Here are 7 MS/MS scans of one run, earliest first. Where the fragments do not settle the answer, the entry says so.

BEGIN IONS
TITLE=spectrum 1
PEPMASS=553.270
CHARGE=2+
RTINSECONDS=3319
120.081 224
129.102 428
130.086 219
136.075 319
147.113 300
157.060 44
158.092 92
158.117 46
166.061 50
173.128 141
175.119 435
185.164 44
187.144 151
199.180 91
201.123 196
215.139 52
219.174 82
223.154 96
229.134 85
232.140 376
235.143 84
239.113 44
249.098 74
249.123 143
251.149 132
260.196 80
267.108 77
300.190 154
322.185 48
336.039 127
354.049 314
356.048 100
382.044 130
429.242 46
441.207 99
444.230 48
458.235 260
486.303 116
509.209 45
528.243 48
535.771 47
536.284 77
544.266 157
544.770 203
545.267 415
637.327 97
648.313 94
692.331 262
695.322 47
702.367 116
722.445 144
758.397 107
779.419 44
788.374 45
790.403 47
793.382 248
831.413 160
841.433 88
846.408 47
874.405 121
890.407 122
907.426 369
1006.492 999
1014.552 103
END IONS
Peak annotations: [(175.119, "y1 +R"), (232.140, "y2 +G"), (458.235, "y4 +PE"), (545.267, "y5 +S"), (692.331, "y6 +F"), (793.382, "y7 +T"), (907.426, "y8 +N"), (1006.492, "y9 +V"), (158.092, "y1-NH3"), (441.207, "y4-NH3"), (528.243, "y5-NH3"), (890.407, "y8-NH3"), (544.266, "precursor-H2O^2"), (249.123, "int(TF)"), (120.081, "imm(F)"), (544.770, "precursor-H2O^2+i")]
Ranked matches:
1. [Acetyl]-GVNTFSPEGR (0.90)
PTMs: acetylation on the N-terminus | Cleavages seen: 8 of 9 | Stretches of unproven order: P7-E8

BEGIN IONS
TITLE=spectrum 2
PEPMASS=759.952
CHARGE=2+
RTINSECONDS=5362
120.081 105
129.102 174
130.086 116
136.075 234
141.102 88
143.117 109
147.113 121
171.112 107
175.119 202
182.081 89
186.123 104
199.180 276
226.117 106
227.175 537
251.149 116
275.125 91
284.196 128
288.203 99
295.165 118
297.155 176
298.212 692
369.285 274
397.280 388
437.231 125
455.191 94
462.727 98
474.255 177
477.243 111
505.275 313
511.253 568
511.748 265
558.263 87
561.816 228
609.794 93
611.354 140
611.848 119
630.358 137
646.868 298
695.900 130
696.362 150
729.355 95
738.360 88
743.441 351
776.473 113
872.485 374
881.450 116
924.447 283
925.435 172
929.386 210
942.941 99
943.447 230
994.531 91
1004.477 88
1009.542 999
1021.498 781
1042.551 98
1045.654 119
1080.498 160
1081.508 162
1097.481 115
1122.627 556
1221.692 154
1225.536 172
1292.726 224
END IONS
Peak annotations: [(147.113, "y1 +K"), (474.255, "y4 +PTE"), (630.358, "y5 +R"), (743.441, "y6 +L"), (872.485, "y7 +E"), (1009.542, "y8 +H"), (505.275, "y8^2"), (1122.627, "y9 +I"), (561.816, "y9^2"), (1221.692, "y10 +V"), (611.354, "y10^2"), (1292.726, "y11 +A"), (646.868, "y11^2"), (227.175, "b2 +LL"), (298.212, "b3 +A"), (397.280, "b4 +V"), (776.473, "b7 +IHE"), (1045.654, "b9 +LR"), (129.102, "y1-H2O"), (130.086, "y1-NH3"), (199.180, "a2"), (369.285, "a4"), (143.117, "int(AV-CO)"), (171.112, "int(AV)"), (251.149, "int(IH)"), (284.196, "int(LAV)")]
Ranked matches:
1. LLAVIHELRPTEK (0.99)
PTMs: none | Cleavages seen: 9 of 12 | Stretches of unproven order: P10-E12

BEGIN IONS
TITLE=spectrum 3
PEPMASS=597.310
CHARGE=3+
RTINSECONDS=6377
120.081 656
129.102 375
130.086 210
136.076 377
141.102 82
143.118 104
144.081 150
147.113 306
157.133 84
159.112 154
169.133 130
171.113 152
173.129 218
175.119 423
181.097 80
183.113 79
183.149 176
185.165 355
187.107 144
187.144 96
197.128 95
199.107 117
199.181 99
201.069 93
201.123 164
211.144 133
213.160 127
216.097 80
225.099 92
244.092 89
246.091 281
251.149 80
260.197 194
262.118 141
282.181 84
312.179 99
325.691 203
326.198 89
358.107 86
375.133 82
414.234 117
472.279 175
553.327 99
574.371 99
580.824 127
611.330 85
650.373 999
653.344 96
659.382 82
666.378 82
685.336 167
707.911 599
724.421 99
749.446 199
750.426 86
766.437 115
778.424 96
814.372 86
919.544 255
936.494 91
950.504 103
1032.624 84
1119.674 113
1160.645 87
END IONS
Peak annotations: [(175.119, "y1 +R"), (553.327, "y4 +HQI"), (650.373, "y5 +P"), (325.691, "y5^2"), (749.446, "y6 +V"), (919.544, "y8 +GL"), (1032.624, "y9 +L"), (1119.674, "y10 +S"), (659.382, "y12^2 +PT"), (707.911, "y13^2 +P"), (472.279, "y13^3"), (246.091, "b2 +MN"), (375.133, "b3 +E"), (358.107, "b3-NH3")]
Ranked matches:
1. MNEPPTSLGLVPHQIR as its M+1 isotope (0.65)
2. MN[Deamidated]EPPTSLGLVPHQIR (0.25)

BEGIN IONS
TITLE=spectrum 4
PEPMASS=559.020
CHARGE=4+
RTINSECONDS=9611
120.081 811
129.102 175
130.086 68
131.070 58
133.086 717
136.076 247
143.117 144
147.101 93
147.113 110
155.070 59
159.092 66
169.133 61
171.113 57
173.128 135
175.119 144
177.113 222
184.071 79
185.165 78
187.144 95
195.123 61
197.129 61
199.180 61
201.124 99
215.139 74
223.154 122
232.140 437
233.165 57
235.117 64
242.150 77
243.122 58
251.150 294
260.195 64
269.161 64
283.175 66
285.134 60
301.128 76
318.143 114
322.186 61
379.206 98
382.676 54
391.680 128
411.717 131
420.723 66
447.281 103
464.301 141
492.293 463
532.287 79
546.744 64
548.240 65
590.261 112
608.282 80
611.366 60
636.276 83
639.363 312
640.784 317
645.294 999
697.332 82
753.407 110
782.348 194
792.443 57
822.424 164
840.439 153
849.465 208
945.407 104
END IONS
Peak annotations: [(175.119, "y1 +R"), (232.140, "y2 +G"), (548.240, "y5 +SNN[Deamidated]"), (645.294, "y6 +P"), (782.348, "y7 +H"), (391.680, "y7^2"), (945.407, "y8 +Y"), (546.744, "y9^2 +F"), (590.261, "y10^2 +S"), (640.784, "y11^2 +T"), (697.332, "y12^2 +I"), (251.150, "b2 +HL"), (322.186, "b3 +A"), (379.206, "b4 +G"), (492.293, "b5 +L"), (639.363, "b6 +F"), (753.407, "b7 +N"), (840.439, "b8 +S"), (420.723, "b8^2"), (382.676, "y7-H2O^2"), (822.424, "b8-H2O"), (411.717, "b8-H2O^2"), (223.154, "a2"), (464.301, "a5"), (611.366, "a6"), (143.117, "int(GL-CO)"), (171.113, "int(GL)"), (173.128, "int(SI-CO)"), (187.144, "int(IT-CO)"), (197.129, "int(IT-H2O)"), (201.124, "int(SI)"), (215.139, "int(IT)"), (235.117, "int(HP)"), (242.150, "int(LAG)"), (301.128, "int(YH)"), (120.081, "imm(F)"), (136.076, "imm(Y)")]
Ranked matches:
1. HLAGLFNSITSFYHPSNN[Deamidated]GR (0.98)
PTMs: deamidation on N18 | Cleavages seen: 16 of 19 | Stretches of unproven order: H1-L2, S16-N18

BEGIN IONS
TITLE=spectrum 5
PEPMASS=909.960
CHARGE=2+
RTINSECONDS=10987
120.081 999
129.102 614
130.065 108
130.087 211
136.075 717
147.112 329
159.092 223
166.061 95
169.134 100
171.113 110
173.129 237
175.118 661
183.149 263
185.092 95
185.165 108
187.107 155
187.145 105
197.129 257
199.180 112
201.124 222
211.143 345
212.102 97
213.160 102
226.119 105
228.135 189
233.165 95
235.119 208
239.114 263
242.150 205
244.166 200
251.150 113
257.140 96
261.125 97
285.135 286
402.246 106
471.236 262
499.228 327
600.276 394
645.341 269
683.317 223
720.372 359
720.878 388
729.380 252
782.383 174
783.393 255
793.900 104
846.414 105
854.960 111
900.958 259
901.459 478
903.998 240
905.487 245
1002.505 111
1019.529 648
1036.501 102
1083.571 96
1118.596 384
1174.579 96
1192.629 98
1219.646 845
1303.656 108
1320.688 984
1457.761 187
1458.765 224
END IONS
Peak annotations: [(175.118, "y1 +R"), (402.246, "y3 +NL"), (645.341, "y5 +NQ[Deamidated]"), (905.487, "y7 +FI"), (1019.529, "y8 +N"), (1118.596, "y9 +V"), (1219.646, "y10 +T"), (1320.688, "y11 +T"), (1457.761, "y12 +H"), (729.380, "y12^2"), (499.228, "b4"), (600.276, "b5 +T"), (1174.579, "b10"), (1002.505, "y8-NH3"), (1303.656, "y11-NH3"), (720.372, "y12-H2O^2"), (720.878, "y12-NH3^2"), (793.900, "y13-H2O^2"), (683.317, "b6-H2O"), (782.383, "b7-H2O"), (187.107, "a2"), (471.236, "a4"), (900.958, "precursor-H2O^2"), (901.459, "precursor-NH3^2"), (173.129, "int(TV-CO)"), (201.124, "int(TV)"), (228.135, "int(IN)"), (239.114, "int(HT)"), (257.140, "int(FH-CO)"), (285.135, "int(FH)"), (120.081, "imm(F)"), (1458.765, "y12+i")]
Ranked matches:
1. DVFHTTVNFINQ[Deamidated]NLR (0.75)
2. DVFHTTVNFIN[Deamidated]QNLR (0.20)

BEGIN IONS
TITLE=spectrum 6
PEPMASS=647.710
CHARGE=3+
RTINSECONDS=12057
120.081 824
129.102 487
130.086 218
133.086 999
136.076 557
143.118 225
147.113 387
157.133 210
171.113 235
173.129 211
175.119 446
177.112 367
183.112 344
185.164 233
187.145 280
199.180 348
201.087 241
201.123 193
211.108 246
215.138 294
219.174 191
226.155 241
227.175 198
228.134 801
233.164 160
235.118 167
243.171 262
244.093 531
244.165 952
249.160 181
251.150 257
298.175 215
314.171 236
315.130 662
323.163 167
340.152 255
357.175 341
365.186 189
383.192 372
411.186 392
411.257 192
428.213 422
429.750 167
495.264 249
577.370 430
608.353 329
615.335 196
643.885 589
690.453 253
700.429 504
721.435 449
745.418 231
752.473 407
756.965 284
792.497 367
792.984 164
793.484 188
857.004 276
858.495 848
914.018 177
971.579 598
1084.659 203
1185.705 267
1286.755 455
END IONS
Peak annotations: [(147.113, "y1 +K"), (244.165, "y2 +P"), (495.264, "y4 +NH"), (608.353, "y5 +L"), (721.435, "y6 +L"), (858.495, "y7 +H"), (429.750, "y7^2"), (971.579, "y8 +L"), (1084.659, "y9 +I"), (1185.705, "y10 +T"), (1286.755, "y11 +T"), (643.885, "y11^2"), (700.429, "y12^2 +I"), (756.965, "y13^2 +L"), (857.004, "y15^2 +EA"), (914.018, "y16^2 +N"), (228.134, "b2 +IN"), (357.175, "b3 +E"), (428.213, "b4 +A"), (129.102, "y1-H2O"), (130.086, "y1-NH3"), (226.155, "y2-H2O"), (211.108, "b2-NH3"), (340.152, "b3-NH3"), (411.186, "b4-NH3"), (187.145, "int(IT-CO)"), (199.180, "int(LI-CO)"), (201.087, "int(EA)"), (215.138, "int(IT)"), (227.175, "int(LI)"), (235.118, "int(HP)"), (244.093, "int(NE)"), (251.150, "int(LH)"), (314.171, "int(EAL)"), (315.130, "int(NEA)")]
Ranked matches:
1. INEALITTILHLLNHPK as its M+1 isotope (0.90)
PTMs: none | Cleavages seen: 15 of 16 | Stretches of unproven order: N14-H15

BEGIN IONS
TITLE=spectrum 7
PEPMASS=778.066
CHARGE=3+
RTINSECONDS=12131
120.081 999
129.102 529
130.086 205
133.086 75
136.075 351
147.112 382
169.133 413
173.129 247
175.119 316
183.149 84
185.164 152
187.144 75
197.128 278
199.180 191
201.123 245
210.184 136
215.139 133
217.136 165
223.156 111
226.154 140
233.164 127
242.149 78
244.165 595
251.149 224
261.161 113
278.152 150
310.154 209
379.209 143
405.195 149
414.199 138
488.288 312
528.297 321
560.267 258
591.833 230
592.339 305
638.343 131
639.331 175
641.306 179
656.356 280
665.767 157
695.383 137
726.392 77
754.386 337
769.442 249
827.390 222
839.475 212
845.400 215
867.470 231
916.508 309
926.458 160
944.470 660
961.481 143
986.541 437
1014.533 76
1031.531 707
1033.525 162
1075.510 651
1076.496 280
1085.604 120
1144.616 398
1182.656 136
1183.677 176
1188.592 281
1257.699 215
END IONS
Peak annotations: [(147.112, "y1 +K"), (278.152, "y2 +M"), (528.297, "y4 +HI"), (656.356, "y5 +Q"), (769.442, "y6 +I"), (916.508, "y7 +F"), (1031.531, "y8 +D"), (1144.616, "y9 +L"), (1257.699, "y10 +L"), (560.267, "b5"), (845.400, "b8 +PTS"), (944.470, "b9 +V"), (1075.510, "b10 +M"), (1188.592, "b11 +L"), (129.102, "y1-H2O"), (130.086, "y1-NH3"), (639.331, "y5-NH3"), (414.199, "b4-H2O"), (827.390, "b8-H2O"), (926.458, "b9-H2O"), (223.156, "int(HI-CO)"), (233.164, "int(FI-CO)"), (242.149, "int(IQ)"), (251.149, "int(HI)"), (261.161, "int(FI)"), (379.209, "int(IQH)"), (120.081, "imm(F)")]
Ranked matches:
1. KTDSQPTSVMLLDFIQHIMK (0.99)
PTMs: none | Cleavages seen: 12 of 19 | Stretches of unproven order: K1-Q5, P6-S8, H17-I18

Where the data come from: Species of origin: Homo sapiens. Recorded for this sample: run type: fraction series; strain: HEK293; material: cells; dose: 250 µg peptide; fraction: 06. Proteins were digested with trypsin. The technique used to fragment the peptides was HCD.